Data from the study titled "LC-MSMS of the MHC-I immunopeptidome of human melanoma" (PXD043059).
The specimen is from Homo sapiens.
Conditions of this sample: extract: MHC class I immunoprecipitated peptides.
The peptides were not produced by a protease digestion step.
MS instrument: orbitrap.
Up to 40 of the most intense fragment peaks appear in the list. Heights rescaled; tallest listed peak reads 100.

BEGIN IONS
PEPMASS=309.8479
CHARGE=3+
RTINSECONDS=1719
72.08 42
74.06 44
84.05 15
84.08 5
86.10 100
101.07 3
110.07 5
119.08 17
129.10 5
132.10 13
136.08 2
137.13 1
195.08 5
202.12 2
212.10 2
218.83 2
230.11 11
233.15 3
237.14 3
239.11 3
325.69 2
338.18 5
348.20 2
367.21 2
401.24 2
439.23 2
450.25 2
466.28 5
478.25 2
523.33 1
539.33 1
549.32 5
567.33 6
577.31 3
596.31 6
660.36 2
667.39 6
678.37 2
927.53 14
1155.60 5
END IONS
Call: TQKTHVTL
Reliability: probable
Mods: none
Formula: C40H70N12O13
Theoretical neutral mass: 926.5185 Da
Bond coverage: 4 of 7
Protein match: Trafficking protein particle complex subunit 11 (TRAPPC11, Q7Z392)
Residues: 802-809
Species: Homo sapiens
Neutral mass: 926.522 Da
What each peak is:
immonium V: 72.08
a1: 74.06
immonium Q-NH3: 84.05
immonium K-NH3: 84.08
immonium L/I: 86.10
immonium Q: 101.07
immonium H: 110.07
y1: 132.10
a2: 202.12
b2-H2O: 212.10
b2: 230.11
y2: 233.15
internal-HV: 237.14
internal-TH: 239.11
internal-THV: 338.18
b6++: 348.20
internal-KTH: 367.21
internal-THVT: 439.23
internal-KTHV: 466.28
b5: 596.31
precursor: 927.53